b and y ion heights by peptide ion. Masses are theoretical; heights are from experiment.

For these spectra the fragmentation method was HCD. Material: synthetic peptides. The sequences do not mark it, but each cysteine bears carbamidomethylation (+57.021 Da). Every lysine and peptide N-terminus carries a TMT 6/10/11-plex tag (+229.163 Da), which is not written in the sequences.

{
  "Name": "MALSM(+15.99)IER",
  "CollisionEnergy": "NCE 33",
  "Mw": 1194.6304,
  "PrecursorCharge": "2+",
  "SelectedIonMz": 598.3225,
  "masses": [175.119,304.162,361.211,417.246,432.248,545.332,632.364,764.397,779.399,835.434,892.483,1021.526],
  "heights": [100,6,34,6,24,35,22,18,26,15,9,9],
  "annotation": ["y1+","y2+","b1+","y3+","b2+","b3+","b4+","y6+","b5+","y7+","b6+","b7+"]
}

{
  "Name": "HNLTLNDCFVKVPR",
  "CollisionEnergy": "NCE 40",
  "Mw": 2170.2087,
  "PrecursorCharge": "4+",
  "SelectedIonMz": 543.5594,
  "masses": [175.119,184.118,241.140,272.172,297.682,348.206,364.753,367.229,371.240,404.748,414.287,481.272,487.821,567.836,594.356,625.350,682.371,695.404,728.498,738.913,789.437,808.488,827.566,974.635,1134.666,1249.693],
  "heights": [28,14,85,27,23,12,11,82,7,2,13,100,20,54,24,27,53,21,6,31,15,3,4,6,4,3],
  "annotation": ["y1+","b1++","b2++","y2+","b3++","b4++","y4++","b1+","y3+","b5++","y5++","b2+","y6++","y7++","b3+","y8++","y9++","b4+","y4+","y10++","y11++","b5+","y5+","y6+","y7+","y8+"]
}

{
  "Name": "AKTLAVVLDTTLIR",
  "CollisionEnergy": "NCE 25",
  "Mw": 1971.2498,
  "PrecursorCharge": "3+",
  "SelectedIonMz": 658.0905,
  "masses": [175.119,288.203,301.207,329.736,380.260,401.287,436.802,465.785,472.321,521.855,571.389,603.382,627.931,685.445,718.409,735.968,786.492,831.493,836.532,843.034,899.576,930.562,1029.630,1100.667],
  "heights": [18,3,1,6,9,1,45,2,33,61,60,47,25,100,13,4,6,14,3,6,5,11,5,6],
  "annotation": ["y1+","y2+","b1+","b2++","b3++","y3+","b4++","y8++","b5++","b6++","b7++","y5+","b8++","b9++","y6+","b10++","b11++","y7+","y13++","b12++","b13++","y8+","y9+","y10+"]
}

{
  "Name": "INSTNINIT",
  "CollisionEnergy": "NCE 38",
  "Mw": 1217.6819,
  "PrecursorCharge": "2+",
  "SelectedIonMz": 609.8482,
  "masses": [120.066,233.150,343.254,457.297,544.329,645.377,759.420,872.504,986.547],
  "heights": [3,6,13,13,19,18,100,23,32],
  "annotation": ["y1+","y2+","b1+","b2+","b3+","b4+","b5+","b6+","b7+"]
}

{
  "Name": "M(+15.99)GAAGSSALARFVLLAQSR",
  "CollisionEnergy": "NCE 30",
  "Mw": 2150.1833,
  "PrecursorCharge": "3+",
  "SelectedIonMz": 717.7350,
  "masses": [175.119,262.151,377.206,390.210,461.247,505.264,545.330,574.331,576.301,580.849,609.827,637.391,716.425,732.895,786.483,788.452,789.437,823.970,845.979,859.489,878.424,881.498,888.000,933.552,945.527,989.043,1062.545],
  "heights": [29,6,19,7,14,6,4,18,5,4,22,7,9,16,24,13,31,15,27,21,20,26,100,35,24,19,4],
  "annotation": ["y1+","y2+","b1+","y3+","y4+","b3+","y9++","y5+","b4+","y10++","b11++","y11++","y13++","b13++","y7+","y15++","b14++","y16++","b15++","y17++","b8+","b16++","y18++","y8+","b17++","b18++","b10+"]
}

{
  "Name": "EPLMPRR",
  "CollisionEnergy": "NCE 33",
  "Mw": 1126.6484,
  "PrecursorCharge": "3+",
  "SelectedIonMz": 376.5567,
  "masses": [175.119,214.640,280.160,331.220,359.213,385.229,428.273,456.266,477.276,559.313,569.350,672.397,700.390,769.450],
  "heights": [72,17,7,15,86,100,41,59,12,12,86,8,7,6],
  "annotation": ["y1+","y3++","y4++","y2+","b1+","y6++","y3+","b2+","b6++","y4+","b3+","y5+","b4+","y6+"]
}

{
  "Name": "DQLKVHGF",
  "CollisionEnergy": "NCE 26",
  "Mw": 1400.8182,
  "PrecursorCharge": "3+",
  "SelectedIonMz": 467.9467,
  "masses": [166.086,223.108,345.197,360.167,459.235,472.302,473.256,521.837,529.321,586.340,590.366],
  "heights": [2,6,4,14,3,51,4,100,3,1,17],
  "annotation": ["y1+","y2+","b1+","y3+","y4+","b4++","b2+","b5++","y7++","b3+","b6++"]
}

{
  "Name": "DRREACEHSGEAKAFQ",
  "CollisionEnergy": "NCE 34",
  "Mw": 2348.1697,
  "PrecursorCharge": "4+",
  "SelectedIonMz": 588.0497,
  "masses": [147.076,294.145,329.203,345.197,365.182,382.856,393.725,428.542,457.553,476.560,519.574,543.253,573.780,602.320,642.309,662.339,669.001,685.825,686.018,722.440,735.041,778.857,793.477,814.376,922.520,979.541,1066.573],
  "heights": [100,49,13,90,3,15,4,44,28,23,76,44,48,2,45,83,43,3,91,24,59,16,21,7,4,12,6],
  "annotation": ["y1+","y2+","b3++","b1+","y3+","b7+++","b4++","b8+++","b9+++","b10+++","b11+++","b12+++","b7++","y9++","b8++","b13+++","y15+++","b9++","b14+++","y4+","b15+++","b11++","y5+","b12++","y6+","y7+","y8+"]
}